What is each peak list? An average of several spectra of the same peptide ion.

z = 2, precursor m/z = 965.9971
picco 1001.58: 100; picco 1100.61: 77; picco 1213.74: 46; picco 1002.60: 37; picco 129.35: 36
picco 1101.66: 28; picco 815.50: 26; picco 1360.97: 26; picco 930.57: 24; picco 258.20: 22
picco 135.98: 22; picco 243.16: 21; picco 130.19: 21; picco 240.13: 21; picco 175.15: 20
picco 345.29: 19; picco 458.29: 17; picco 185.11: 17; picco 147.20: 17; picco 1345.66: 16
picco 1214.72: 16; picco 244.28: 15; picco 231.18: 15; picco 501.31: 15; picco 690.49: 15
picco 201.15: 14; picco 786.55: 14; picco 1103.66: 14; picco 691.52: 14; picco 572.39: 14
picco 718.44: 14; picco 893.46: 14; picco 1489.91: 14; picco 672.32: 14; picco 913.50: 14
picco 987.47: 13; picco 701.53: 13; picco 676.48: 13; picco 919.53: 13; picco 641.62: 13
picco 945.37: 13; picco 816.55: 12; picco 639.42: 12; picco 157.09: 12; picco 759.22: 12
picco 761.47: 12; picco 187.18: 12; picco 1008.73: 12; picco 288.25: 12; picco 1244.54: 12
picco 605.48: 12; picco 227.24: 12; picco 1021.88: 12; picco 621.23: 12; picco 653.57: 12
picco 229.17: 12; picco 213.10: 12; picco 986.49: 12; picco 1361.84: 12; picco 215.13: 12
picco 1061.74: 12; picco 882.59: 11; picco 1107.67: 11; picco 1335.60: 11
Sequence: IAEQEFLVADNNLEGLR, firm, 99%
Modified residues: none | Chemical formula: C84H135N23O29 | Calculated mass: 1929.9796 Da | Explained intensity: 45% | Cleavages seen: 10 of 16 | Stretches of unproven order: I1-A2, E3-Q4, E5-F6, A9-D10, N12-E14
Marked peaks:
picco 1001.58: 100 y_9; picco 1100.61: 77 y_10; picco 1213.74: 46 y_11; picco 1002.60: 37 y_9 isotope; picco 129.35: 36 unassigned
picco 1101.66: 28 y_10 isotope; picco 815.50: 26 y_7; picco 1360.97: 26 unassigned; picco 930.57: 24 y_8 or b_8; picco 258.20: 22 unassigned
picco 135.98: 22 unassigned; picco 243.16: 21 unassigned; picco 130.19: 21 unassigned; picco 240.13: 21 unassigned; picco 175.15: 20 y_1
picco 345.29: 19 y_3; picco 458.29: 17 unassigned; picco 185.11: 17 b_2; picco 147.20: 17 unassigned; picco 1345.66: 16 unassigned
picco 1214.72: 16 y_11 isotope; picco 244.28: 15 unassigned; picco 231.18: 15 unassigned; picco 501.31: 15 y_9++; picco 690.49: 15 a_6
picco 201.15: 14 unassigned; picco 786.55: 14 unassigned; picco 1103.66: 14 unassigned; picco 691.52: 14 unassigned; picco 572.39: 14 unassigned
picco 718.44: 14 b_6; picco 893.46: 14 unassigned; picco 1489.91: 14 y_13; picco 672.32: 14 unassigned; picco 913.50: 14 b_8-NH3 or y_8-NH3
picco 987.47: 13 unassigned; picco 701.53: 13 y_6; picco 676.48: 13 unassigned; picco 919.53: 13 unassigned; picco 641.62: 13 unassigned
picco 945.37: 13 unassigned; picco 816.55: 12 y_7 isotope; picco 639.42: 12 unassigned; picco 157.09: 12 y_1-H2O or a_2; picco 759.22: 12 unassigned
picco 761.47: 12 unassigned; picco 187.18: 12 unassigned; picco 1008.73: 12 unassigned; picco 288.25: 12 y_2; picco 1244.54: 12 unassigned
picco 605.48: 12 unassigned; picco 227.24: 12 unassigned; picco 1021.88: 12 unassigned; picco 621.23: 12 unassigned; picco 653.57: 12 unassigned
picco 229.17: 12 unassigned; picco 213.10: 12 unassigned; picco 986.49: 12 unassigned; picco 1361.84: 12 unassigned; picco 215.13: 12 unassigned
picco 1061.74: 12 unassigned; picco 882.59: 11 unassigned; picco 1107.67: 11 unassigned; picco 1335.60: 11 unassigned

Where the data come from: Biological source: Zea mays. Precursors were fragmented using HCD. Expect fragment mass errors of up to 0.5 m/z.